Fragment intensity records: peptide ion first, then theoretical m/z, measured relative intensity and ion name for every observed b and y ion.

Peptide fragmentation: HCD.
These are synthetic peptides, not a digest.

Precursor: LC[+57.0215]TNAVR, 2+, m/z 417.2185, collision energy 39
[175.119,59] y1
[274.122,6] b2
[274.187,12] y2
[345.224,19] y3
[459.267,37] y4
[560.315,100] y5
[720.346,59] y6

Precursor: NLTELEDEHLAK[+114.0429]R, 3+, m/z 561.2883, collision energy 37
[175.119,57] y1
[228.134,24] b2
[369.722,29] y5(2+)
[417.257,25] y2
[434.243,14] y6(2+)
[488.294,92] y3
[491.757,28] y7(2+)
[556.278,29] y8(2+)
[601.378,100] y4
[612.820,52] y9(2+)
[677.341,12] y10(2+)
[727.865,29] y11(2+)
[738.437,79] y5
[867.480,39] y6
[982.506,51] y7
[1111.549,53] y8
[1224.633,26] y9

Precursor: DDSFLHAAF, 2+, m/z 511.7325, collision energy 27
[166.086,100] y1
[231.061,94] b2
[237.123,14] y2
[318.093,20] b3
[353.190,4] y6(2+)
[358.156,3] b6(2+)
[393.674,4] b7(2+)
[396.706,7] y7(2+)
[445.219,37] y4
[465.162,4] b4
[558.303,52] y5
[705.372,35] y6
[715.305,13] b6
[786.342,27] b7
[792.404,83] y7
[857.379,59] b8
[907.431,3] y8

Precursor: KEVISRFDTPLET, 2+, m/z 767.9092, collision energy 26
[120.066,2] y1
[249.108,5] y2
[258.145,3] b2
[357.213,6] b3
[459.245,27] y4
[470.297,4] b4
[488.267,1] b8(2+)
[538.790,6] b9(2+)
[560.293,11] y5
[587.317,12] b10(2+)
[643.859,42] b11(2+)
[708.380,100] b12(2+)
[713.430,3] b6
[860.499,2] b7
[975.526,14] b8
[978.489,1] y8
[1065.521,8] y9
[1076.573,22] b9
[1178.605,7] y10
[1277.674,8] y11
[1286.710,7] b11
[1406.716,3] y12

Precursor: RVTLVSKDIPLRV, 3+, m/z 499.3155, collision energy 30
[118.086,4] y1
[242.666,6] y4(2+)
[357.224,4] b3
[387.271,2] y3
[420.769,11] y7(2+)
[450.269,72] b8(2+)
[464.285,9] y8(2+)
[470.309,32] b4
[484.324,100] y4
[506.811,30] b9(2+)
[569.377,47] b5
[597.408,28] y5
[656.409,30] b6
[712.435,57] y6
[784.504,4] b7
[840.530,6] y7
[899.531,6] b8
[927.562,9] y8

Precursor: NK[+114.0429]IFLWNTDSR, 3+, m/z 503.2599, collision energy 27
[175.119,5] y1
[262.151,41] y2
[296.638,5] y5(2+)
[357.188,18] b2
[377.178,19] y3
[389.678,9] y6(2+)
[458.756,4] b6(2+)
[470.272,19] b3
[478.226,43] y4
[592.269,100] y5
[617.341,36] b4
[730.425,73] b5
[778.348,30] y6
[891.432,7] y7
[916.504,14] b6

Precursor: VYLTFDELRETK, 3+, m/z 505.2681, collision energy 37
[147.113,18] y1
[248.160,29] y2
[263.139,39] b2
[323.698,3] y5(2+)
[377.203,4] y3
[388.219,6] y6(2+)
[445.733,9] y7(2+)
[519.267,33] y8(2+)
[533.304,18] y4
[569.791,36] y9(2+)
[626.333,13] y10(2+)
[646.388,47] y5
[707.864,3] y11(2+)
[775.431,62] y6
[890.458,100] y7
[1037.526,78] y8
[1138.574,55] y9
[1251.658,3] y10

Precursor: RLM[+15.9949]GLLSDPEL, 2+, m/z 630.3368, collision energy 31
[132.102,6] y1
[261.145,3] y2
[294.170,5] b5(2+)
[350.712,4] b6(2+)
[358.197,42] y3
[394.228,1] b7(2+)
[417.228,2] b3
[451.742,2] b8(2+)
[473.224,3] y4
[474.249,2] b4
[500.268,4] b9(2+)
[564.790,1] b10(2+)
[587.333,16] b5
[700.417,18] b6
[787.449,12] b7
[902.476,100] b8
[999.529,1] b9
[1128.572,13] b10

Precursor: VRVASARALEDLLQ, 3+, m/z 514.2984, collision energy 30
[147.076,65] y1
[256.177,1] b2
[260.160,9] y2
[462.791,2] b9(2+)
[527.312,3] b10(2+)
[584.825,97] b11(2+)
[641.367,93] b12(2+)
[697.909,100] b13(2+)

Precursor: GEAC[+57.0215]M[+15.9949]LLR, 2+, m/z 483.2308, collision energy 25
[175.119,30] y1
[187.071,74] b2
[258.108,15] b3
[288.203,20] y2
[354.680,32] y5(2+)
[390.199,83] y6(2+)
[401.287,17] y3
[418.139,4] b4
[454.720,3] y7(2+)
[548.323,41] y4
[565.174,3] b5
[678.259,3] b6
[708.353,54] y5
[779.390,100] y6
[791.343,4] b7

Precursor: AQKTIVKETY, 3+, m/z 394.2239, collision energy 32
[182.081,100] y1
[200.103,35] b2
[283.129,22] y2
[328.198,14] b3
[412.171,4] y3
[429.246,39] b4
[491.284,5] y8(2+)
[540.266,63] y4
[542.330,10] b5
[639.335,31] y5
[641.398,6] b6
[752.419,5] y6
[853.467,5] y7

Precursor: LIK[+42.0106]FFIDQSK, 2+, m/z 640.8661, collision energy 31
[147.113,10] y1
[227.175,21] b2
[234.145,11] y2
[362.203,13] y3
[397.281,36] b3
[477.230,28] y4
[527.782,20] y8(2+)
[544.349,5] b4
[584.324,7] y9(2+)
[590.314,26] y5
[691.418,2] b5
[737.383,63] y6
[884.451,100] y7
[1054.557,83] y8
[1167.641,6] y9

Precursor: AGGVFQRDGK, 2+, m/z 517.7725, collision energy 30
[129.066,8] b2
[147.113,6] y1
[186.087,22] b3
[204.134,52] y2
[285.156,23] b4
[319.161,6] y3
[375.698,21] y6(2+)
[425.233,13] y7(2+)
[432.224,4] b5
[453.743,41] y8(2+)
[475.262,15] y4
[482.254,62] y9(2+)
[603.321,29] y5
[716.384,5] b7
[750.389,100] y6
[831.411,51] b8
[849.458,6] y7
[888.432,7] b9
[906.479,16] y8
[963.501,7] y9

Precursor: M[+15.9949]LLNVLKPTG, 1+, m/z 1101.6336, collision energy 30
[261.127,32] b2
[274.140,20] y3
[374.211,41] b3
[402.235,33] y4
[488.254,39] b4
[515.319,12] y5
[587.322,100] b5
[614.387,3] y6
[700.406,23] b6
[728.430,6] y7
[828.501,4] b7
[925.554,2] b8
[1026.602,4] b9